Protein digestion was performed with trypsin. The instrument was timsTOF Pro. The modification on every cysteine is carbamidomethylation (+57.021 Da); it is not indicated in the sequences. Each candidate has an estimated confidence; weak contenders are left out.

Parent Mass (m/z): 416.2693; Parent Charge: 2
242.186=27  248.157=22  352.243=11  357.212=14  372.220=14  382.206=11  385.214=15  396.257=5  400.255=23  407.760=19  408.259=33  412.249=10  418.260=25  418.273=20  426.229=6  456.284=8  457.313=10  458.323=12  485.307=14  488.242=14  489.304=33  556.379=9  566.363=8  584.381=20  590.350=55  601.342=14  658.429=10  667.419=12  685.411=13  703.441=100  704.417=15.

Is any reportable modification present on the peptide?
None.

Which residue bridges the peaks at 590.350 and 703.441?
Here the gap is 113.091, a match for leucine or isoleucine (L/I) with its residue mass of 113.084.

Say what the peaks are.
248.16 y2 +TK; 418.26 y4 +AV; 489.30 y5 +A; 590.35 y6 +T; 703.44 y7 +L; 242.19 b2 +KL; 485.31 b5 +TAA; 584.38 b6 +V; 685.41 b7 +T; 400.26 y4-H2O; 396.26 b4-H2O; 566.36 b6-H2O; 667.42 b7-H2O; 457.31 a5; 556.38 a6; 407.76 precursor-NH3^2+; 357.21 internal LTAA

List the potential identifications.
KLTAAVTK
Conf.: 0.99